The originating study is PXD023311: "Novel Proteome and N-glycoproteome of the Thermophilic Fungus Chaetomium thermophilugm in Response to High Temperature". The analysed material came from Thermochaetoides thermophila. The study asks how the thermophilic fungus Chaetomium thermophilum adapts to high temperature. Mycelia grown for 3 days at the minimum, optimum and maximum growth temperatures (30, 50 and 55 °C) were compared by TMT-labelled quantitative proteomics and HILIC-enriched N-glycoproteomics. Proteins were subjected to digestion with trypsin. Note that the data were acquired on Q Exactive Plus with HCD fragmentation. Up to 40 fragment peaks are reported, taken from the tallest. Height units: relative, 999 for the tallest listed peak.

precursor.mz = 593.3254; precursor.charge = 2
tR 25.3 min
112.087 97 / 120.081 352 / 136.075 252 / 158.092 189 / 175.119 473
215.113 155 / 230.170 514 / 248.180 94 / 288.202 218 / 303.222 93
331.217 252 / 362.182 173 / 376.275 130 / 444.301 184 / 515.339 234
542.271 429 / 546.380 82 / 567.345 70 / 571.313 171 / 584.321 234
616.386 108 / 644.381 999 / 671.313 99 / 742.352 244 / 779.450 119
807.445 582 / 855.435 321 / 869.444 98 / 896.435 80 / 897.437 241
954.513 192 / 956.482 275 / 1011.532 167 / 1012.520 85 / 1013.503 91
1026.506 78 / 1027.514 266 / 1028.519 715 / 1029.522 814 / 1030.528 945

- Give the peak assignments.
  - 175.119: y1
- 542.271: y4
- 671.313: y5
- 742.352: y6
- 855.435: y7
- 331.217: b1
- 444.301: b2
- 515.339: b3
- 644.381: b4
- 807.445: b5
- 954.513: b6
- 1011.532: b7
- 158.092: y1-NH3
- 215.113: y2-NH3
- 362.182: y3-NH3
- 303.222: a1
- 616.386: a4
- 779.450: a5
- 584.321: precursor-H2O^2+
- 112.087: imm R-NH3
- 120.081: imm F
- 136.075: imm Y
- 230.170: intact tag

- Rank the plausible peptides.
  {"[+229.1629]-TLAEYFGR": "99%"}